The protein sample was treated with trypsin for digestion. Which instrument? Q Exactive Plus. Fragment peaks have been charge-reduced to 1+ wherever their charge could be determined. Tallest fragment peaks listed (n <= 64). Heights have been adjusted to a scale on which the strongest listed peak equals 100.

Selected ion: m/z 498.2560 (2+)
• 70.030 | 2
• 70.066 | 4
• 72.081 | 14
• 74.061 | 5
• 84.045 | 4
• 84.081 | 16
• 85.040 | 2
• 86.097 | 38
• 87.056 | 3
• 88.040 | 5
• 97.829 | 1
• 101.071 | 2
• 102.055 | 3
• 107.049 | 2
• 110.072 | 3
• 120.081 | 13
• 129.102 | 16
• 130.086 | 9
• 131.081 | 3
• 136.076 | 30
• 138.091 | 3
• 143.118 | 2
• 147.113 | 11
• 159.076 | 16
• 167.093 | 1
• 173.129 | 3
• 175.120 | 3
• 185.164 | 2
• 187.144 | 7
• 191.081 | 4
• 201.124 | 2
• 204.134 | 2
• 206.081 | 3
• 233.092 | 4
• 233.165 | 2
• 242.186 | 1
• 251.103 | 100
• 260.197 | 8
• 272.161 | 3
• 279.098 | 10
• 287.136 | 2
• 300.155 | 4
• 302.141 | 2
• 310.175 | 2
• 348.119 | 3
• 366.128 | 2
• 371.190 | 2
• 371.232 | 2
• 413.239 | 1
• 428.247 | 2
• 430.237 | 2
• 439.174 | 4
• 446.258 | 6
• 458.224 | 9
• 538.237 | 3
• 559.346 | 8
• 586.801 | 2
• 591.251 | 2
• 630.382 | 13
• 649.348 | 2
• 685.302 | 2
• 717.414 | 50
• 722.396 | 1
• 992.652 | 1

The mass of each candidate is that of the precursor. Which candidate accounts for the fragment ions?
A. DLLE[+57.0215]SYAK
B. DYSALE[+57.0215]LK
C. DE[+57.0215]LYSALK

Answer: B
Matched b and y ion counts: 1 for A, 8 for B and 2 for C.

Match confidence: probable, 85%
Assignments: y1 at 147.11 | y2 at 260.20 | y3 at 446.26 | y4 at 559.35 | y5 at 630.38 | y6 at 717.41 | b2 at 279.10 | b3 at 366.13 | y1-H2O at 129.10 | y1-NH3 at 130.09 | y2-H2O at 242.19 | y3-H2O at 428.25 | b3-H2O at 348.12 | a1 at 88.04 | a2 at 251.10 | int SA-CO at 131.08 | int SA at 159.08 | int SAL at 272.16 | int LE[+57.0215] at 300.16 | int ALE[+57.0215] at 371.19 | int LE[+57.0215]L at 413.24 | int SALE[+57.0215] at 458.22 | immonium K-NH3 at 84.08 | immonium L/I at 86.10 | immonium Y at 136.08